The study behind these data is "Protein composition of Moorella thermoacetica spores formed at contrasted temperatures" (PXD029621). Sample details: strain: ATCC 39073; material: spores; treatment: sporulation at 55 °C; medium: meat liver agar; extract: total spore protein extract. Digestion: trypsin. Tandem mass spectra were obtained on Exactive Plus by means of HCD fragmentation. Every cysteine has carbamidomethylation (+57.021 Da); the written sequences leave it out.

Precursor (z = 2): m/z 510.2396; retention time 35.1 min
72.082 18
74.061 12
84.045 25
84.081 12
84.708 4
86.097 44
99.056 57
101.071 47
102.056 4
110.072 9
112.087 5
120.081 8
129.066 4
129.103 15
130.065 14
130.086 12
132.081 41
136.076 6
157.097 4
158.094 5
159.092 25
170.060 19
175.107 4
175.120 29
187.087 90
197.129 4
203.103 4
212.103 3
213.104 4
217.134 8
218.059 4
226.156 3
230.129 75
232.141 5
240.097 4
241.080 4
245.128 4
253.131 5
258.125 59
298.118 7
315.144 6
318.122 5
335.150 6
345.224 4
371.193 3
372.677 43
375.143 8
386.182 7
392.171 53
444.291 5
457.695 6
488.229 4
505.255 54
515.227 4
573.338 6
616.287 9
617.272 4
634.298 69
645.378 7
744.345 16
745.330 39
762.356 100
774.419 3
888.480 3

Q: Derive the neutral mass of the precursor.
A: Neutral mass = 2 × (m/z − 1.00728) = 1018.465 Da.

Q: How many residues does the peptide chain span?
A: Length: 8 residues.

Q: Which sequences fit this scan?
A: AWQELGCR
Chance of being right: 99%

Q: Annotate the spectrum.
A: y6 = 762.356, a2 = 230.129, y5 = 634.298, b2 = 258.125, y4 = 505.255, y3 = 392.171, imm(Q) = 101.071, imm(L/I) = 86.097, y6-H2O 2+ = 372.677, y6-NH3 = 745.330, y1 = 175.120, imm(W) = 159.092, imm(E-H2O) = 84.045, y6-H2O = 744.345, y5-H2O = 616.287, y3-NH3 = 375.143, b3 = 386.182, y2 = 335.150, internal WQ = 315.144, y1-NH3 = 158.094, y4 2+ = 253.131, imm(R-NH3) = 112.087, y2-NH3 = 318.122, imm(E) = 102.056, y4-NH3 = 488.229, y5-NH3 = 617.272, b4 = 515.227, internal GC = 218.059, internal QEL = 371.193

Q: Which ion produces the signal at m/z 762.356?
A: mz=762.356; ion=y6; description=the last 6 residues (QELGCR), charge 1+